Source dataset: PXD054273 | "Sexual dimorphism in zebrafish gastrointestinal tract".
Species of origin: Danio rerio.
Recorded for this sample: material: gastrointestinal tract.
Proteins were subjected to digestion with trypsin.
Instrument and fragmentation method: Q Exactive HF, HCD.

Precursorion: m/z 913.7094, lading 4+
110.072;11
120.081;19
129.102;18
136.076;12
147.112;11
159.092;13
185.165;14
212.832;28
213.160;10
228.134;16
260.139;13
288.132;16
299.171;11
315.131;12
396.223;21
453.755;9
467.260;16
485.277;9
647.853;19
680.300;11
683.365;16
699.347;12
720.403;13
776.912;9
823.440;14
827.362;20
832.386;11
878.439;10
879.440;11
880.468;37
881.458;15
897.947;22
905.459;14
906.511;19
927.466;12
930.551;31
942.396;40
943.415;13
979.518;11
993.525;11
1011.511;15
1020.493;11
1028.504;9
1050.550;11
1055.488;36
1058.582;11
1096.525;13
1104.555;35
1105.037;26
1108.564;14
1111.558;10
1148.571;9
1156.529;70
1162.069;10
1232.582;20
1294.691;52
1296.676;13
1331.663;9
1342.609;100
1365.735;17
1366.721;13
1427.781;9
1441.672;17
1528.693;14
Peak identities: y13 at 1294.69; y9 at 880.47; y21++ at 1104.56; y17++ at 897.95; b11 at 1232.58; immonium F at 120.08; y13++ at 647.85; y1-H2O at 129.10; y14 at 1365.74; b2 at 288.13; int AVG at 228.13; y14++ at 683.37; y19++ at 1011.51; y8 at 823.44; immonium W at 159.09; a2 at 260.14; b8-H2O at 927.47; int GEQ at 315.13; b6-H2O at 699.35; y11 at 1050.55; b7 at 832.39; y10 at 979.52; immonium H at 110.07; y1 at 147.11; b12 at 1331.66; b9-H2O at 1028.50
Putative peptide: TWSQTIDLTADVIGEQVNEWAPFAVGPGHGVQTK
Confidence in the match: highly likely, 90%
Alternative assignments: none close
Modified residues: none
Calculated monoisotopic mass: 3650.8005 Da
Precursor mass error: +2.2 ppm
Explained intensity: 38%
Backbone bonds with an ion: 14 of 33
Protein: Sialidase 3 (Membrane sialidase), tandem duplicate 3 isoform X1 (neu3.3, A0AC58I963)
Protein positions: 158-191
Neutral mass: 3650.808 Da